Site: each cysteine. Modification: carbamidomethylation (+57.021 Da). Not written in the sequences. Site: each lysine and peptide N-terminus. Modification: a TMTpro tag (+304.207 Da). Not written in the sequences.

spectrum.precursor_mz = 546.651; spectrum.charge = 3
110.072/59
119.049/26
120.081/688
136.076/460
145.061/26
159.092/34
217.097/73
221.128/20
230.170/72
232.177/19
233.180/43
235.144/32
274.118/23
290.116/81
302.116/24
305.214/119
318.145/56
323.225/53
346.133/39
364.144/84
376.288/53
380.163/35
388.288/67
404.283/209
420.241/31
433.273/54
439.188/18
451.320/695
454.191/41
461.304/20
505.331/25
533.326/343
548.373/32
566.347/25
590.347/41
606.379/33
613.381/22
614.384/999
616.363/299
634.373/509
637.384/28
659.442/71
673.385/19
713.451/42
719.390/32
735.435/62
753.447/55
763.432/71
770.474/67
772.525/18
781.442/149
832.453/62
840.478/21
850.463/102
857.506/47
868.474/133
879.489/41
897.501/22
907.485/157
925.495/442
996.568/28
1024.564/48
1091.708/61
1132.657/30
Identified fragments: immonium F = 120.081, immonium Y = 136.076, internal-SG = 145.061, whole tag = 305.214, a_1+ = 376.288, b_1+ = 404.283, y_1+ = 451.320, a_2+ = 505.331, b_2+ = 533.326, a_3+ = 606.379, y_2+ = 614.384, b_3-H2O+ = 616.363, b_3+ = 634.373, y_3+ = 713.451, y_4-NH3+ = 753.447, b_4-H2O+ = 763.432, y_4+ = 770.474, b_4+ = 781.442, y_5-NH3+ = 840.478, b_5-H2O+ = 850.463, y_5+ = 857.506, b_5+ = 868.474, a_6+ = 897.501, b_6-H2O+ = 907.485, b_6+ = 925.495, a_7+ = 996.568, b_7+ = 1024.564
Proposed peptide: VETFSGVYK - 99%
Monoisotopic mass: 1636.9322 Da
Share of listed intensity explained: 79%
Bond coverage: 8 of 8
Species: Python bivittatus

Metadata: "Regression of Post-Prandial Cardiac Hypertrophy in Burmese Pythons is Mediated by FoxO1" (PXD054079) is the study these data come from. The sample was sourced from Python bivittatus. The sample: material: heart ventricle tissue; mixed: pooled feeding timepoints (TMT multiplex). For digestion, trypsin was used. What were the spectra measured on? Q Exactive HF-X. Note that fragments of known charge are reported as if singly charged.